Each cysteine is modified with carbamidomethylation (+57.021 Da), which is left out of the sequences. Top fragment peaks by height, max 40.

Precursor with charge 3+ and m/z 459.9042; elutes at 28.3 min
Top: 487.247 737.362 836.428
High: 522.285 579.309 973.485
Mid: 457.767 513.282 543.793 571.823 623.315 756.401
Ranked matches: {"GYAIHVNGYVER": "confident"}
Modifications: none | Calculated monoisotopic mass: 1376.6837 Da | Precursor error: +5.1 ppm | Intensity explained: 79% | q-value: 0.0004 | Observed mass: 1376.691 Da | Residues whose order the peaks leave open: G1-Y2, G8-R12
Ion assignments: 487.247 is y8++; 543.793 is y9++; 579.309 is y10++; 623.315 is y5; 737.362 is y6; 836.428 is y7; 973.485 is y8

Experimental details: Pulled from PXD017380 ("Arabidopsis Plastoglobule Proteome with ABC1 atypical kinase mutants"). The sample derives from Arabidopsis thaliana. The sample: strain: Col-0; time: 2.5 weeks growth; medium: soil, 16 hour photoperiod. Enzyme used for proteolysis: trypsin. Recorded on Q Exactive.